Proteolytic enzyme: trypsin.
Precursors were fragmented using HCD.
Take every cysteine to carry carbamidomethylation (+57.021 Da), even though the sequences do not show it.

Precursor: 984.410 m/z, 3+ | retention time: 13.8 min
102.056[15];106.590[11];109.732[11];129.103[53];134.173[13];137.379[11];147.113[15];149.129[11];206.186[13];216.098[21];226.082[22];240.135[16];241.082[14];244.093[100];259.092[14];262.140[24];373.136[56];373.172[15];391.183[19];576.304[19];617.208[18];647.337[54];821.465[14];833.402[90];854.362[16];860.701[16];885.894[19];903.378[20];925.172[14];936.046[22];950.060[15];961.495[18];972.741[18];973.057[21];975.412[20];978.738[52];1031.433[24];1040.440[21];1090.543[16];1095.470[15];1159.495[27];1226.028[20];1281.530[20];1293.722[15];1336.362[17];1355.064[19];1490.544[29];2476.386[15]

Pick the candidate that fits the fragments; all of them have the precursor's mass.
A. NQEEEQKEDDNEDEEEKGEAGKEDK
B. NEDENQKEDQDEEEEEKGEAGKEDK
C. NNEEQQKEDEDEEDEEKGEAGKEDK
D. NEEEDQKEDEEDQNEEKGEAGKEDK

Answer: D, NEEEDQKEDEEDQNEEKGEAGKEDK. For the b and y ions, the match counts are 10 for A, 9 for B, 9 for C and 13 for D.

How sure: very high, 99%
Assignments:
102.056  imm. E
129.103  y1-H2O
147.113  y1
216.098  a2
226.082  b2-H2O
241.082  internal EE-H2O
244.093  b2
259.092  internal EE
262.140  y2
373.136  b3
373.172  y3-H2O
391.183  y3
576.304  y5
617.208  b5
647.337  y6
833.402  y8
903.378  y23³⁺
961.495  y9
975.412  y17²⁺
978.738  p-NH3³⁺
1031.433  y18-NH3²⁺
1090.543  y10
1095.470  y19-NH3²⁺
1159.495  y20-NH3²⁺
1281.530  y22-NH3²⁺
1490.544  b12